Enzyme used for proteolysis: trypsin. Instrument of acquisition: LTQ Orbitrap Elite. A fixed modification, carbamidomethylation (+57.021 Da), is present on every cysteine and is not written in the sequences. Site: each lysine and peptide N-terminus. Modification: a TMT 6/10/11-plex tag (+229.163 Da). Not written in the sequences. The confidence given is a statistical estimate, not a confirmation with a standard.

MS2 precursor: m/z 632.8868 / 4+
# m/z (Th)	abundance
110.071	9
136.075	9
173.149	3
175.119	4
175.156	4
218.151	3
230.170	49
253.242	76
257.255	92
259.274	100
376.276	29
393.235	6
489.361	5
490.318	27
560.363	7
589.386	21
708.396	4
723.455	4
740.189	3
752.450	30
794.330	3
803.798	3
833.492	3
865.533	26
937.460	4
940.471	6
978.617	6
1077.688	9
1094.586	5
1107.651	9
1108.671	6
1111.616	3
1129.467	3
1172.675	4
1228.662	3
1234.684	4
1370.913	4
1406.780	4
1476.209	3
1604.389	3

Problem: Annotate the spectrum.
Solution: cleaved tag (230.170); y(4) (752.450); y(1) (376.276); y(2) (490.318); y(3) (589.386); y(7) (1077.688); Imm-Y (136.075); y(6) (978.617); b(1) (393.235); b(5) (1094.586)

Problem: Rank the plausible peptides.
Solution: YKDNDKVILYVNK (prob. 0.99)

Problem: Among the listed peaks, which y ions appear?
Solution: y1, y2, y3, y4, y6 and y7.

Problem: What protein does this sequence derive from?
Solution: Transmembrane 9 superfamily member (MGAL_10B090382, A0A8B6EG60), residues 21 to 33.